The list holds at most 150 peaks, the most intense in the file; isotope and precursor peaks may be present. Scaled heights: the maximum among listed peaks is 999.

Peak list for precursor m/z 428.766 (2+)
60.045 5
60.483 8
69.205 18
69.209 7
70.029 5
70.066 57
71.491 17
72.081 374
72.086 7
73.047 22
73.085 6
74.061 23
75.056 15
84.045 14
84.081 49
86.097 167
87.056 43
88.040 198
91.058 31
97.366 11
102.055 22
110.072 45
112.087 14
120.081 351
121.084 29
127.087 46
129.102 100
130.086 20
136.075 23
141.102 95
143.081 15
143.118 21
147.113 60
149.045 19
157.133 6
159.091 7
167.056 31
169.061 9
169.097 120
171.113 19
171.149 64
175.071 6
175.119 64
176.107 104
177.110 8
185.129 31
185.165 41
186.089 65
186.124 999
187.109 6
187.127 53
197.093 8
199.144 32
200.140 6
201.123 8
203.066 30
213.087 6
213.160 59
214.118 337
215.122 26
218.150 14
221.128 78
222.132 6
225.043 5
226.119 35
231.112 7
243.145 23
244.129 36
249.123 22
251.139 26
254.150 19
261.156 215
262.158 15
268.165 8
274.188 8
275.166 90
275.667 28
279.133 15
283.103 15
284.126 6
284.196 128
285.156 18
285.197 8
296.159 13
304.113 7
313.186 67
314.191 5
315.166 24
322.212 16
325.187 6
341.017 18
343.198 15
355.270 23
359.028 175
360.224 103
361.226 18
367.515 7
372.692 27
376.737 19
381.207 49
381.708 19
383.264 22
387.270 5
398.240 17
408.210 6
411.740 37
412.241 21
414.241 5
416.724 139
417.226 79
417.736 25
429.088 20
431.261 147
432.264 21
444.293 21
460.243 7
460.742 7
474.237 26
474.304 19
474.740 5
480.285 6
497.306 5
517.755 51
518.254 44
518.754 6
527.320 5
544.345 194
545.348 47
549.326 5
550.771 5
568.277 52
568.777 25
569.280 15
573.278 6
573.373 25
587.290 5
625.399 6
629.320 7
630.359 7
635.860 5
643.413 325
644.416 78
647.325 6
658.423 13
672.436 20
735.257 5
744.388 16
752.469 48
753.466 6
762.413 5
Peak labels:
| m/z | ion |
|---|---|
| 147.113 | y1 +K |
| 261.156 | y2 +N |
| 360.224 | y3 +V |
| 431.261 | y4 +A |
| 544.345 | y5 +L |
| 643.413 | y6 +V |
| 322.212 | y6++ |
| 214.118 | b2 +NV |
| 313.186 | b3 +V |
| 497.306 | b5 +LA |
| 129.102 | y1-H2O |
| 130.086 | y1-NH3 |
| 243.145 | y2-H2O |
| 244.129 | y2-NH3 |
| 343.198 | y3-NH3 |
| 527.320 | y5-NH3 |
| 197.093 | b2-NH3 |
| 296.159 | b3-NH3 |
| 480.285 | b5-NH3 |
| 87.056 | a1 |
| 186.124 | a2 |
| 143.118 | int AV-CO |
| 157.133 | int LA-CO |
| 171.113 | int AV |
| 171.149 | int VV-CO |
| 185.129 | int LA |
| 185.165 | int VL-CO |
| 199.144 | int VV |
| 213.160 | int VL |
| 284.196 | int VLA |
| 383.264 | int VVLA |
| 398.240 | int LAVN |
| 72.081 | imm(V) |
| 84.081 | imm(K-NH3) |
| 86.097 | imm(L/I) |
| 73.085 | imm(V) isotope |
| 187.127 | a2 isotope |
| 215.122 | b2 isotope |
| 262.158 | y2 isotope |
| 285.197 | int VLA isotope |
| 314.191 | b3 isotope |
| 361.226 | y3 isotope |
| 432.264 | y4 isotope |
| 545.348 | y5 isotope |
| 644.416 | y6 isotope |
Potential peptides:
- NVVLAVNK 99%
Molecular formula: C38H69N11O11
From protein: Multifunctional fusion protein (cysC, A1BAB6)
Order not shown by the fragments: N1-V2
Looks chimeric with: GQVVVLSR, 2+, precursor 429.26. Ions: y1 175.119, b2 186.089, b3 285.156, y4 474.304, y5 573.373, y6 672.436

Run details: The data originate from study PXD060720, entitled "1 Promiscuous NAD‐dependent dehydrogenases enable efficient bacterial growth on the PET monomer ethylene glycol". Origin (species): Paracoccus denitrificans SD1. Sample details: material: cells. Protein cleavage by trypsin. How were the spectra acquired? On Orbitrap Exploris 480, using HCD.